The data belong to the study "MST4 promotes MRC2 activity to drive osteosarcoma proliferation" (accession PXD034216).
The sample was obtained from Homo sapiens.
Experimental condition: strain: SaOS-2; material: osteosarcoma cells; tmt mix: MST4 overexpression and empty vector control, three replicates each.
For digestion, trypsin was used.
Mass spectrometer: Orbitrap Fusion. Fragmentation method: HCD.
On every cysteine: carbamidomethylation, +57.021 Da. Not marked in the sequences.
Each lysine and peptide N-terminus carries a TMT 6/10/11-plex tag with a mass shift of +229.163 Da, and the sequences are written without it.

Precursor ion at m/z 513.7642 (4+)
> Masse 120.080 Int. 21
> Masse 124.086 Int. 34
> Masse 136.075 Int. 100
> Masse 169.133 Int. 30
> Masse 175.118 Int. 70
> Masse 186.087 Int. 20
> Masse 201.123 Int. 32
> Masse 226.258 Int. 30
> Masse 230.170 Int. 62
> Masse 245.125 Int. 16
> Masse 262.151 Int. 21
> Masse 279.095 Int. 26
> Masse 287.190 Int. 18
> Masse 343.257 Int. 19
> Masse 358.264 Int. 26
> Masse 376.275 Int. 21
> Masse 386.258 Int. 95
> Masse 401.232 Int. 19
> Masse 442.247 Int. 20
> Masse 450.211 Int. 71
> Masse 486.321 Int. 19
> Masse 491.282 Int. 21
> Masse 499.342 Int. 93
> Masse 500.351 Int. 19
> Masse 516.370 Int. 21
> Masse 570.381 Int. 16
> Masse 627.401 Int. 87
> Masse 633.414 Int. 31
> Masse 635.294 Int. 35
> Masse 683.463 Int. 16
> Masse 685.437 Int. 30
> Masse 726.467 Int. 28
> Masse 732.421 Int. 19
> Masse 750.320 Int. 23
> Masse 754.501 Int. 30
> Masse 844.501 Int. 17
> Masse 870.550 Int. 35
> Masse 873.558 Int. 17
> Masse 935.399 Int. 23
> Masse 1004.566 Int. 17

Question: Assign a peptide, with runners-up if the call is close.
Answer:
  GVIQVYDLGQDGQGMSR [secure]

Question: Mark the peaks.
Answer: 175.118: y1, 262.151: y2, 450.211: y4, 635.294: y6, 750.320: y7, 935.399: y9, 287.190: b1, 386.258: b2, 499.342: b3, 627.401: b4, 726.467: b5, 1004.566: b7, 245.125: y2-NH3, 358.264: a2, 186.087: internal GQ, 279.095: internal YD, 136.075: imm. Y, 230.170: cleaved tag

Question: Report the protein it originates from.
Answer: Nuclear pore complex protein Nup155 (NUP155, O75694), residues 298 to 314.

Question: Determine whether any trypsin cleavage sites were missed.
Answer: It has none.

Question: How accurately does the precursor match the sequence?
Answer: Expected m/z 513.7650; deviation -1.5 ppm.

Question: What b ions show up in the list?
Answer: b1, b2, b3, b4, b5 and b7.